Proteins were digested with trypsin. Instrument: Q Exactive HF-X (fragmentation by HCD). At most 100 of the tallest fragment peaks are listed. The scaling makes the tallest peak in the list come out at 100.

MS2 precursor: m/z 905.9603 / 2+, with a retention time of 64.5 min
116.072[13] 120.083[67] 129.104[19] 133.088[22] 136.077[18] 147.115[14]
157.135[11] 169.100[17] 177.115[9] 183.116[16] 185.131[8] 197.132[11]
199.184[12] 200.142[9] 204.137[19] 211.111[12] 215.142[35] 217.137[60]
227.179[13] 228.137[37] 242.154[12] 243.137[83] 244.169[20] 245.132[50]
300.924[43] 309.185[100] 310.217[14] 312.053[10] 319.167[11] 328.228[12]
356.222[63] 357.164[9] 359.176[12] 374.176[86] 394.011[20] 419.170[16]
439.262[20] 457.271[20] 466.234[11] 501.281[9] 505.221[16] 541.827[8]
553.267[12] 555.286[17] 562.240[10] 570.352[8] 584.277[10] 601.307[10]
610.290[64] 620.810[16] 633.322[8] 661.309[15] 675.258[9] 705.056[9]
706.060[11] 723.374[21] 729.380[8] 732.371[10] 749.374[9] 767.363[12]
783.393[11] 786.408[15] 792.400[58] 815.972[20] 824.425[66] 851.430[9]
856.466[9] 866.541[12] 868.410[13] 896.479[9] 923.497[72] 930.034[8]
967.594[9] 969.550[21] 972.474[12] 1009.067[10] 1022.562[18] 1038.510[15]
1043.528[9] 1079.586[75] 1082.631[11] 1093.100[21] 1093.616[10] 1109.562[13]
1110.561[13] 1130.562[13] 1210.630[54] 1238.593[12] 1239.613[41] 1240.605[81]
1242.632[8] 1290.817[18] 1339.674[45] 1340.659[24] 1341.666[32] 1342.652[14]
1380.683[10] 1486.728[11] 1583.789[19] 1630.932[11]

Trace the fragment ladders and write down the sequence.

Neutral mass 1809.906 Da (precursor m/z 905.9603, 2+).

The y series goes from the C-terminus, and its starting value is water plus a proton (19.018):
y1 147.115: +128.097 = K
y2 204.137: +57.022 = G
y3 319.167: +115.030 = D
y4 466.234: +147.067 = F
y5 553.267: +87.033 = S
y6 610.290: +57.023 = G
y7 723.374: +113.084 = L/I
y8 824.425: +101.051 = T
y9 923.497: +99.072 = V
y10 1022.562: +99.065 = V
y11 1079.586: +57.024 = G
y12 1210.630: +131.044 = M
y13 1339.674: +129.044 = E
y14 1486.728: +147.054 = F
y15 1583.789: +97.061 = P
What remains between the final y ion and the whole peptide (MH+)? 227.12 = maybe A + R, or L/I + N, or Q + V; order not shown

b fragments, read from the N-terminus, starting with one proton (1.007):
b2 228.137: +227.130 = maybe A + R, or L/I + N, or Q + V; order not shown
b(n) 601.307: +373.170 = residues not identified by this step

Sequence with mass gaps: [227.130 Da]PFEMGVVTLGSFDGK. I and L are not distinguished.

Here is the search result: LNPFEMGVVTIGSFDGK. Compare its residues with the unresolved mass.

227.130 Da is LN, whose residues add up to 227.127.
The whole peptide comes to 1809.897 Da, against 1809.906 measured.

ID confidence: highly likely
What each peak is:
120.083 → immonium F
129.104 → y1-H2O
147.115 → y1
200.142 → a2
204.137 → y2
211.111 → b2-NH3
228.137 → b2
319.167 → y3
359.176 → int. NPF
374.176 → int. PFE
466.234 → y4
505.221 → int. PFEM
553.267 → y5
562.240 → int. PFEMG
584.277 → b5-NH3
601.307 → b5
610.290 → y6
661.309 → int. PFEMGV
723.374 → y7
783.393 → y15-H2O²⁺
792.400 → y15²⁺
824.425 → y8
923.497 → y9
1022.562 → y10
1079.586 → y11
1210.630 → y12
1339.674 → y13
1486.728 → y14
1583.789 → y15